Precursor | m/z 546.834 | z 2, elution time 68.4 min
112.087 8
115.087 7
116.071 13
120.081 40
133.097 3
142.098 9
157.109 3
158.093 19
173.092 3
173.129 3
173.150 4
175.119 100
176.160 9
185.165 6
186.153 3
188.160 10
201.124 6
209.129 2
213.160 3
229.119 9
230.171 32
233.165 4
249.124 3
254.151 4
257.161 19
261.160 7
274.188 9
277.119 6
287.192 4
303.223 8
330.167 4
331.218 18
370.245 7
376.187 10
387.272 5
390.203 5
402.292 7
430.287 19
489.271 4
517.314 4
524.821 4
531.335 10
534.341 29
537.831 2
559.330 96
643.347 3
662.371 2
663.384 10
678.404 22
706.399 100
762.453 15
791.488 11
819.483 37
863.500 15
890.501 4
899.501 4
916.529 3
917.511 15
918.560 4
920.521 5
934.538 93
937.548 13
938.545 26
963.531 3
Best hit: [TMT6plex]-TVEFLVR (0.99)
Theoretical neutral mass: 1091.6542 Da
Intensity explained: 72%
Cleavages seen: 6 of 6
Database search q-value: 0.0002
Protein's organism: Drosophila melanogaster
Measured neutral mass: 1091.653 Da
Residues the ladder does not order: none
Peak annotations:
112.09  immonium R-NH3
120.08  immonium F
157.11  y1-H2O
158.09  y1-NH3
175.12  y1
185.17  internal-LV-CO
201.12  internal-VE-CO
213.16  internal-LV
229.12  internal-VE
230.17  intact tag
233.17  internal-FL-CO
249.12  internal-EF-CO
257.16  y2-NH3
261.16  internal-FL
274.19  y2
277.12  internal-EF
303.22  a1
331.22  b1
370.25  y3-NH3
376.19  internal-VEF
387.27  y3
390.20  internal-EFL
402.29  a2
430.29  b2
489.27  internal-VEFL
517.31  y4-NH3
531.34  a3
534.34  y4
537.83  precursor-H2O++
559.33  b3
663.38  y5
678.40  a4
706.40  b4
762.45  y6
791.49  a5
819.48  b5
918.56  b6

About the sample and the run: Organism(s): Drosophila melanogaster. Sample conditions: extract: iPOND streptavidin pull-down of EdU-labelled nascent chromatin; multiplexed conditions: EdU pulse and thymidine chase replicates. Peptides were produced with trypsin as the protease. For these spectra the fragmentation method was HCD.